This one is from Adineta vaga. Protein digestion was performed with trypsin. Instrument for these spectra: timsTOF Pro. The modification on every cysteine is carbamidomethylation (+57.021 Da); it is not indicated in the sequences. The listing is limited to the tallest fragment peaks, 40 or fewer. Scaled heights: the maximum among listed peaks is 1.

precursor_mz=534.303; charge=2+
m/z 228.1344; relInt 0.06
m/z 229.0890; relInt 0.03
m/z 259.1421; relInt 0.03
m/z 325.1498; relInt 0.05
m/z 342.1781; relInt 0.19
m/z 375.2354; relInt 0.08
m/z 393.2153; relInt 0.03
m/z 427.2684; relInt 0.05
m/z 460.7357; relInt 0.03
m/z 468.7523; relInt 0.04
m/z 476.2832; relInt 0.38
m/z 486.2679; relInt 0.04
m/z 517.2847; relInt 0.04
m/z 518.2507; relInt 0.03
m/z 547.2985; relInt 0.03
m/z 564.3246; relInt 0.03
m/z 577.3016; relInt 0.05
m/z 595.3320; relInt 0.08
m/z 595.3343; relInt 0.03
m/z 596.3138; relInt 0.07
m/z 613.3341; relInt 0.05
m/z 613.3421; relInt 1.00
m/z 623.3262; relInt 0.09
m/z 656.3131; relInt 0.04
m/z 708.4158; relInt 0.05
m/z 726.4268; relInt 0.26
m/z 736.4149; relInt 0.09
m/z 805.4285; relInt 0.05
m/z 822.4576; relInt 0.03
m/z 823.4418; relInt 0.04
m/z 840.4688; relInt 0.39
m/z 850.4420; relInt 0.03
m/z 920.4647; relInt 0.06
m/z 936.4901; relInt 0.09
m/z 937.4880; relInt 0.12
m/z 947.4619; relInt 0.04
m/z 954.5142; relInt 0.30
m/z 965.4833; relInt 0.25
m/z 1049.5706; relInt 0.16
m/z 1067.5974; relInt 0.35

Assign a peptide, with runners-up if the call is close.
LNNIHTVTR
Confidence: confident
Alternative assignments: none

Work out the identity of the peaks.
375.2354 y3; 476.2832 y4; 613.3421 y5; 726.4268 y6; 840.4688 y7; 954.5142 y8; 228.1344 b2; 342.1781 b3; 259.1421 y2-NH3; 595.3320 y5-H2O; 596.3138 y5-NH3; 708.4158 y6-H2O; 822.4576 y7-H2O; 823.4418 y7-NH3; 937.4880 y8-NH3; 468.7523 y8-H2O 2+; 325.1498 b3-NH3; 1067.5974 prec

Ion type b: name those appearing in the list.
b2 and b3.

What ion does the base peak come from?
Ion: y5. m/z: 613.3421. Corresponds to the last 5 residues (HTVTR), charge 1+.

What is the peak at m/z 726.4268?
The ion observed at m/z 726.4268 is y6. It represents the last 6 residues (IHTVTR), charge 1+.

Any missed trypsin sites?
None.